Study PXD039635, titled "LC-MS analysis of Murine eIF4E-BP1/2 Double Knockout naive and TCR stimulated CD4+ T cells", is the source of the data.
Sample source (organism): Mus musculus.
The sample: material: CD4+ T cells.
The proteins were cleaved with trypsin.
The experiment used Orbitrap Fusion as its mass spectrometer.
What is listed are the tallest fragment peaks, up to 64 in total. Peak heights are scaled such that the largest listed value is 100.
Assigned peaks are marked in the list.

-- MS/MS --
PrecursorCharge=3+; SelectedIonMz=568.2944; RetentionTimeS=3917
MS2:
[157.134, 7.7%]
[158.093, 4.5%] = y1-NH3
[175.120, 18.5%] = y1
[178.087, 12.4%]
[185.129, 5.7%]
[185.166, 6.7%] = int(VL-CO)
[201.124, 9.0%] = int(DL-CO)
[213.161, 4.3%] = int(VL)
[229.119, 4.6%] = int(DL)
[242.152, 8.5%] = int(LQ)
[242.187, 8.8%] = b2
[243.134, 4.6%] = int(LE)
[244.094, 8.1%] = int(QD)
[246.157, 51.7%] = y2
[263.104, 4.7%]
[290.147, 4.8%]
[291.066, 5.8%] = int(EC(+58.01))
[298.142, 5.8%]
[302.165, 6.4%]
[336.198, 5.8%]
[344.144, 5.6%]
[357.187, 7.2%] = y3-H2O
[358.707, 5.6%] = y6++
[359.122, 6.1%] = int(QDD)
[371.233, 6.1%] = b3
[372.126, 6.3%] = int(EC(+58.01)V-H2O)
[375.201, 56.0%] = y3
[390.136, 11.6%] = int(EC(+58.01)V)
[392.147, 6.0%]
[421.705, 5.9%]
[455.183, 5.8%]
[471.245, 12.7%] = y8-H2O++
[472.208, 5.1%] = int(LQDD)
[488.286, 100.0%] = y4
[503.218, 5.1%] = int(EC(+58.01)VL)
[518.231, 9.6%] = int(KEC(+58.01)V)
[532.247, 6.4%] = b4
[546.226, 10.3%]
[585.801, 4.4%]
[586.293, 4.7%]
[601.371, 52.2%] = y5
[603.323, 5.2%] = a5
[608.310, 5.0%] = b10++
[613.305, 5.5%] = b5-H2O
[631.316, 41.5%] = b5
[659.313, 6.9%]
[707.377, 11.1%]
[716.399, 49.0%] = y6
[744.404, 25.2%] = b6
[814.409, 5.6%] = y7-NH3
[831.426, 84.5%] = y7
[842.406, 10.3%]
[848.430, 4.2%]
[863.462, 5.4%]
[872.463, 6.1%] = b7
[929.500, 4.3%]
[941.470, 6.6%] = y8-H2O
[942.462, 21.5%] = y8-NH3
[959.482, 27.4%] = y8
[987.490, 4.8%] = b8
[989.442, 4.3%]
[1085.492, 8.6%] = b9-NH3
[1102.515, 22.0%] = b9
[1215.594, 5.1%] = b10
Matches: {"LKEC(+58.01)VLQDDLLEAR": "secure"}
Calculated mass: 1701.8607 Da | Precursor error: +0.4 ppm | Intensity explained: 84% | Backbone bonds with an ion: 12 of 13 | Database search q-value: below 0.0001 | Taxon: Mus musculus | Order not fixed by the main ion series: L1-K2